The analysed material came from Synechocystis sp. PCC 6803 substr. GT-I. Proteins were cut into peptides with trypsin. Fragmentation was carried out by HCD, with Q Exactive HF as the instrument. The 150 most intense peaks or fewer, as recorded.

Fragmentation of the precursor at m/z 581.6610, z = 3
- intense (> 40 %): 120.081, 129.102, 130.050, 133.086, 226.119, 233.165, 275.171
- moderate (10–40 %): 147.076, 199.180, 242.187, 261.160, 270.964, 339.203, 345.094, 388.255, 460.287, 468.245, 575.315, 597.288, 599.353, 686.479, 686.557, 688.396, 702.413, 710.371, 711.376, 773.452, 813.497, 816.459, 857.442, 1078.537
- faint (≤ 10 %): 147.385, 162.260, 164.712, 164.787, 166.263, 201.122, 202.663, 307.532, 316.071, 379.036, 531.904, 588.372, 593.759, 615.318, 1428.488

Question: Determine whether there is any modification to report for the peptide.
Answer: No modifications to list.

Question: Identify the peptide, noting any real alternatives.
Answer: IFPQLEEIANSLLKQ (prob. 99%)

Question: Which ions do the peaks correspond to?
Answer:
m/z 120.081: imm. F
m/z 130.050: y1-NH3
m/z 147.076: y1
m/z 201.122: internal SL
m/z 226.119: internal PQ
m/z 233.165: a2
m/z 242.187: internal LK
m/z 261.160: b2
m/z 275.171: y2
m/z 339.203: internal PQL
m/z 388.255: y3
m/z 468.245: internal PQLE
m/z 588.372: y5
m/z 597.288: internal PQLEE
m/z 599.353: b5
m/z 702.413: y6
m/z 710.371: internal PQLEEI
m/z 711.376: internal PQLEEI M+1
m/z 773.452: y7
m/z 857.442: b7

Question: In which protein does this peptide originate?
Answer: CRISPR-associated protein TM1812 (slr7061, Q6ZED7), residues 408 to 422.

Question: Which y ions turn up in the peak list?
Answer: y1, y2, y3, y5, y6 and y7.

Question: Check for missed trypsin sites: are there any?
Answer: The missed-cleavage count is 1, with no cut after K14.

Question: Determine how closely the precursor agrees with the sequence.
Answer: Calculation gives m/z 581.6611, hence an error of -0.2 ppm.